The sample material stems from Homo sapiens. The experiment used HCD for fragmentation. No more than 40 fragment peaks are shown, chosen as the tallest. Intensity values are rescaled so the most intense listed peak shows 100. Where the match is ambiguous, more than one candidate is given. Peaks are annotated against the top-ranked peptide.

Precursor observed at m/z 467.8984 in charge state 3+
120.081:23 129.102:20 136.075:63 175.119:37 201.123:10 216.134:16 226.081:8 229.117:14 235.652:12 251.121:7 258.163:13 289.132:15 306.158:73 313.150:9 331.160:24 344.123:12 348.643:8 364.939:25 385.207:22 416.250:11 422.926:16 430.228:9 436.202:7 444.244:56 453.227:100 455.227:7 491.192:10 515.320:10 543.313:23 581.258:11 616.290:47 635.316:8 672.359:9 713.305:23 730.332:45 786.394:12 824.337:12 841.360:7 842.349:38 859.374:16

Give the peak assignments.
  175.119 y1 +R
  306.158 y2 +M
  453.227 y3 +F
  616.290 y4 +Y
  730.332 y5 +N
  859.374 y6 +E
  216.134 b2 +SK
  331.160 b3 +D
  444.244 b4 +I
  543.313 b5 +V
  672.359 b6 +E
  786.394 b7 +N
  289.132 y2-NH3
  436.202 y3-NH3
  713.305 y5-NH3
  841.360 y6-H2O
  842.349 y6-NH3
  313.150 b3-H2O
  416.250 a4
  515.320 a5
  201.123 int DI-CO
  229.117 int DI
  120.081 immonium F
  136.075 immonium Y

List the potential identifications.
SKDIVENYFMR
Assignment confidence: confident